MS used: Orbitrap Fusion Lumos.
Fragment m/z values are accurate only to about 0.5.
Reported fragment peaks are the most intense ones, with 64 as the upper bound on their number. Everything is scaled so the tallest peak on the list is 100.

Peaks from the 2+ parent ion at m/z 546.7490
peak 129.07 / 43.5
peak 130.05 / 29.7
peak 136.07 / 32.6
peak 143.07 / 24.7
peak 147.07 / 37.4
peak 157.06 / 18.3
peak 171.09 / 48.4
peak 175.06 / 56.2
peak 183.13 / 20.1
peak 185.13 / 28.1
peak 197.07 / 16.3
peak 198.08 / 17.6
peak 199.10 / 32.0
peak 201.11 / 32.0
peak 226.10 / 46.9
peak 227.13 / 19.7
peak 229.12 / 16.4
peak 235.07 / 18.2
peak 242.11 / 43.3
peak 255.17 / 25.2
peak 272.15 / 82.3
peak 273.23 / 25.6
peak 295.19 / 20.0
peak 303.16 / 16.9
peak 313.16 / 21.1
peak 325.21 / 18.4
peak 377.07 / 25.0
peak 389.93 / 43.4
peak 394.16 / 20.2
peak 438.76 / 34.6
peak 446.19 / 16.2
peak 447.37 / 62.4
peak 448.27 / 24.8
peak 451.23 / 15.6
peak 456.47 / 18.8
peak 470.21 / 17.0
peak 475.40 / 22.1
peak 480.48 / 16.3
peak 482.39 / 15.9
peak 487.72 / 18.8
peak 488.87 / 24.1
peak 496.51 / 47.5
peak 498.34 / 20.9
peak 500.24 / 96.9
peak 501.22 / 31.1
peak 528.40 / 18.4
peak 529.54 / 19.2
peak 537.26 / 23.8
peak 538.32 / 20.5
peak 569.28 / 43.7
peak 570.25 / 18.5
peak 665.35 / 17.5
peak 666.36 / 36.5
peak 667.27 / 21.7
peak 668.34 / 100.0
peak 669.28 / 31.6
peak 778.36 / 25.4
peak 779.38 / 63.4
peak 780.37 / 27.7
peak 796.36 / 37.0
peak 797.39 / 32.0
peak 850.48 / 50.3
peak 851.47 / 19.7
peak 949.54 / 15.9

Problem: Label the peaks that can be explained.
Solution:
175.06: y(1) +R
272.15: y(2) +P
500.24: y(4) +PM
496.51: y(8)++
199.10: b(2) +TP
157.06: y(1)-H2O
255.17: y(2)-NH3
569.28: y(5)-H3PO4
668.34: y(6)-H3PO4
796.36: y(7)-H3PO4
171.09: a(2)
501.22: y(4) isotope
570.25: y(5)-H3PO4 isotope
669.28: y(6)-H3PO4 isotope

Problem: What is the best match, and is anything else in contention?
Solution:
  TPQVS[Phospho]PMPR | very strong, 99%